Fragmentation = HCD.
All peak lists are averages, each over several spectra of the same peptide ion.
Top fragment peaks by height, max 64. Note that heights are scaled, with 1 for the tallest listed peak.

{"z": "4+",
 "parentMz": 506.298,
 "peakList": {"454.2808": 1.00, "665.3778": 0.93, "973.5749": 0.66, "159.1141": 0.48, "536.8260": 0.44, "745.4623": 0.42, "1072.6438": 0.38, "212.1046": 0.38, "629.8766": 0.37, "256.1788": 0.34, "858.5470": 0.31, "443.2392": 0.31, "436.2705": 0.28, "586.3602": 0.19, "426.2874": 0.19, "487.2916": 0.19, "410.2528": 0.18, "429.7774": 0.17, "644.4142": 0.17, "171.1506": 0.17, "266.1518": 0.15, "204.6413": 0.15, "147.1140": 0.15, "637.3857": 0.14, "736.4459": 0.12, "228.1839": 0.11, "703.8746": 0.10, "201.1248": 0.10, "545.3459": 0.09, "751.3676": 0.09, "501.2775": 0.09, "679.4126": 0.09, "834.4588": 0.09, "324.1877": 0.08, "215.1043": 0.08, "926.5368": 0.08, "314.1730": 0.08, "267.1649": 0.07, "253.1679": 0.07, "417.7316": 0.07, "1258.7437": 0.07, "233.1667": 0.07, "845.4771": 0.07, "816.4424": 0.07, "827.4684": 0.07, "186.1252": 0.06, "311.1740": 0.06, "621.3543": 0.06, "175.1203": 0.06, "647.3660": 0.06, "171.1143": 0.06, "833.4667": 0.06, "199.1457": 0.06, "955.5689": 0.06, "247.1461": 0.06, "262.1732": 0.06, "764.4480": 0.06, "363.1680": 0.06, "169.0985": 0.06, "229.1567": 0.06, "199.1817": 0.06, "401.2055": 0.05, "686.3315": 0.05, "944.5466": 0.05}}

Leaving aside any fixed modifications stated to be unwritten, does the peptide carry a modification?
Nope.

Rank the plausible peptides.
RVPTPNVSVVDLTVRLEK, probability 0.99

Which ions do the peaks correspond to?
147.1140 [y1+] | 545.3459 [y4+] | 644.4142 [y5+] | 745.4623 [y6+] | 858.5470 [y7+] | 429.7774 [y7++] | 973.5749 [y8+] | 487.2916 [y8++] | 1072.6438 [y9+] | 536.8260 [y9++] | 586.3602 [y10++] | 1258.7437 [y11+] | 629.8766 [y11++] | 679.4126 [y12++] | 256.1788 [b2+] | 454.2808 [b4+] | 665.3778 [b6+] | 764.4480 [b7+] | 955.5689 [y8-H2O+] | 436.2705 [b4-H2O+] | 267.1649 [b5-H2O++] | 647.3660 [b6-H2O+] | 324.1877 [b6-H2O++] | 833.4667 [b8-H2O+] | 834.4588 [b8-NH3+] | 417.7316 [b8-NH3++] | 228.1839 [a2+] | 426.2874 [a4+] | 637.3857 [a6+] | 736.4459 [a7+] | 171.1506 [internal VV-CO] | 199.1457 [internal VV] | 201.1248 [internal TV] | 212.1046 [internal PN] | 215.1043 [internal VD] | 311.1740 [internal PNV] | 314.1730 [internal VVD] | 401.2055 [internal SVVD]

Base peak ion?
For m/z 454.2808, the assignment is b4+: the first 4 residues (RVPT), charge 1+.

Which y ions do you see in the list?
y1, y4, y5, y6, y7, y8, y9, y10, y11 and y12.